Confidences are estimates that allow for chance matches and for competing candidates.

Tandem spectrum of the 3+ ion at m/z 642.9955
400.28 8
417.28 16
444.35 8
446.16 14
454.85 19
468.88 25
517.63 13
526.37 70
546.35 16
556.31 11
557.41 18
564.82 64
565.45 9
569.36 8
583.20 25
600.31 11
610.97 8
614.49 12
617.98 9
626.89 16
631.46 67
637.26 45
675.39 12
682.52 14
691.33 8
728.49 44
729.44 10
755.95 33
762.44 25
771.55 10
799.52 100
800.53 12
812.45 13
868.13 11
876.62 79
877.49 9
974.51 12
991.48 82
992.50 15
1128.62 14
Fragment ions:
ion	m/z
y3+	417.28
y4+	546.35
y5+	675.39
y6+	762.44
y8+	991.48
y9+	1128.62
y9++	564.82
y10++	600.31
b2+	444.35
b3+	557.41
b4+	614.49
b5+	728.49
b6+	799.52
b7++	468.88
b8++	526.37
b10++	626.89
b11++	691.33
b12++	755.95
b13++	812.45
b10-H2O++	617.98
b11-H2O++	682.52
b14-H2O++	868.13
a6+	771.55
y7+ or b14++	876.62
prec-H2O+++	637.26
b5+ isotope	729.44
b6+ isotope	800.53
y8+ isotope	992.50
Putative peptide: (tmt)-TILGNAHDNSEELER (0.99)
Elemental formula: C77[13C]4H132N23[15N]O30 | Monoisotopic mass: 1925.9646 Da | Bond coverage: 12 of 14 | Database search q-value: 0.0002 | Species: Homo sapiens | Neutral mass: 1925.965 Da | Order taken from the database: T1-I2, E14-R15

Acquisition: Organism of origin: Homo sapiens. Experimental condition: run type: fraction series; strain: Jurkat; material: cells; health: T-cell acute lymphoblastic leukemia cell line; time: 4 hours; tmt channels: vehicle (DMSO) x3, ALV1 1 µM, ALV2 1 µM; fraction: 24. Enzymatic digestion was performed using trypsin. Acquisition details: instrument Orbitrap Fusion Lumos, fragmentation CID. Low-resolution MS/MS; allow 0.5 m/z on fragment masses.